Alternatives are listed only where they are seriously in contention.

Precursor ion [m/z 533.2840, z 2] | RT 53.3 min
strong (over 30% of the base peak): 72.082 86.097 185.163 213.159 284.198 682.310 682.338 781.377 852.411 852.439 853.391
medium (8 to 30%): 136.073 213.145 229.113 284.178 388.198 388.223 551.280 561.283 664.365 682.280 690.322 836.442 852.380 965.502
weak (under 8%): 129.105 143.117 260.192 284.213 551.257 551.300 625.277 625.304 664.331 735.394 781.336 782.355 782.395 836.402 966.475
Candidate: VLYEGEDIK (95%)
PTMs: none; Elemental formula: C48H76N10O17; Calculated monoisotopic mass: 1064.5390 Da; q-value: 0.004; Protein's organism: Limosilactobacillus reuteri; Residues the ladder does not order: G5-D7, I8-K9
Annotation:
72.082	imm V
86.097	imm L/I
136.073	imm Y
185.163	a2
213.159	b2
229.113	internal DI
260.192	y2
561.283	y5
690.322	y6
853.391	y7
966.475	y8
Probable second peptide in the scan: VLAVGSEAYR (2+, m/z 532.79): b3 284.198, y6 682.310, y7 781.377, y8 852.411, y9 965.502

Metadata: The study characterizes membrane vesicles shed by Lactobacillus species and compares the protein content of purified vesicles with that of the producing cell pellets. Vesicles and pellets were harvested at 60 h from anaerobic MRS cultures in biological triplicate and analysed by shotgun proteomics. The sample: organism: Lactobacillus reuteri; strain: ATCC 23272; material: cell pellet; time: 60 h growth; medium: MRS broth, anaerobic. The proteins were cleaved with trypsin. Note that the instrument was TripleTOF 5600.